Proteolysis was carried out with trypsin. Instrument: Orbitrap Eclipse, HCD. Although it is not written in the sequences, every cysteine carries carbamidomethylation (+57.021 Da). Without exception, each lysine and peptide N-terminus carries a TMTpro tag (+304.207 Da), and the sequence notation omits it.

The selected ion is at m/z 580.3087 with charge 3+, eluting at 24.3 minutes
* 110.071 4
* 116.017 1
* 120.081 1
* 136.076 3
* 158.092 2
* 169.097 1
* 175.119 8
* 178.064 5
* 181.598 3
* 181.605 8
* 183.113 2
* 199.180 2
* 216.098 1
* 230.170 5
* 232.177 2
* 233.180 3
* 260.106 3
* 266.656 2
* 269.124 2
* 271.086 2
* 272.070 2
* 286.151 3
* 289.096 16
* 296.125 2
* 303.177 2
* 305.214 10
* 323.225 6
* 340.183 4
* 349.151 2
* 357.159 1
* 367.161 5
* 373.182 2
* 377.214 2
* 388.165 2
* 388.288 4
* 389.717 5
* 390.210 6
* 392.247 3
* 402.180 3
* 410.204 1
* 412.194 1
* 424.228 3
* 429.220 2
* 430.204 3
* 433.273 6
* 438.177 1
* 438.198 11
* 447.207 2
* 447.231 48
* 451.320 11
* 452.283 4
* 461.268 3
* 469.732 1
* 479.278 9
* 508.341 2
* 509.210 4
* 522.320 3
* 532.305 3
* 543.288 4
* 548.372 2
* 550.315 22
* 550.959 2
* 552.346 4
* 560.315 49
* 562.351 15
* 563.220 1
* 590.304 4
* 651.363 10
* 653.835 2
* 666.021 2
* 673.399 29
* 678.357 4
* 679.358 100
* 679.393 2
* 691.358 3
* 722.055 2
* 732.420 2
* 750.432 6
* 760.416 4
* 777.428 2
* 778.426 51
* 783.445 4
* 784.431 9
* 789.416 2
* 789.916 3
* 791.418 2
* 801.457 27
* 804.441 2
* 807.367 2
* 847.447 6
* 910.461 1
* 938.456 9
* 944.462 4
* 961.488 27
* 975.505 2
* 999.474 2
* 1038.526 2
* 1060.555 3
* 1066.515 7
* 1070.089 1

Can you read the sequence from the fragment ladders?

The precursor at m/z 580.3087 with charge 3+ has a neutral mass of 1737.904 Da.

y ladder as read from the C-terminus, with water plus a proton (19.018) as the base:
y1 175.119: +156.101 = R
y2 303.177: +128.058 = Q
y3 390.210: +87.033 = S
y4 447.231: +57.021 = G
y5 560.315: +113.084 = L/I
y6 673.399: +113.084 = L/I
y7 801.457: +128.058 = Q
y8 961.488: +160.031 = C(+57.02)
y9 1060.555: +99.067 = V
From the final y ion to the full peptide (MH+): 678.36 = a gap, not read here

b ladder, starting at 1.007 for a proton, read from the N-terminus:
b1 392.247: +391.240 = S with the terminal +304.21
b2 479.278: +87.031 = S
b3 550.315: +71.037 = A
b4 679.358: +129.043 = E
b5 778.426: +99.068 = V
b6 938.456: +160.030 = C(+57.02)
b7 1066.515: +128.059 = Q

The matching sequence is SSAEVCQLLGSQR, which has a calculated mass of 1737.900 Da. These steps cannot tell L from I.

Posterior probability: 99%
Fragment ions: 158.09: y1-NH3, 175.12: y1, 216.10: internal-SQ, 260.11: internal-VC, 286.15: y2-NH3, 289.10: internal-CQ, 303.18: y2, 305.21: cleaved tag, 373.18: y3-NH3, 388.17: internal-VCQ, 390.21: y3, 392.25: b1, 402.18: internal-CQL, 429.22: y4-H2O, 430.20: y4-NH3, 447.23: y4, 461.27: b2-H2O, 479.28: b2, 522.32: a3, 532.31: b3-H2O, 543.29: y5-NH3, 550.32: b3, 560.32: y5, 651.36: a4, 673.40: y6, 679.36: b4, 750.43: a5, 760.42: b5-H2O, 778.43: b5, 783.45: y7-H2O, 784.43: y7-NH3, 801.46: y7, 910.46: a6, 938.46: b6, 944.46: y8-NH3, 961.49: y8, 1038.53: a7, 1060.56: y9, 1066.52: b7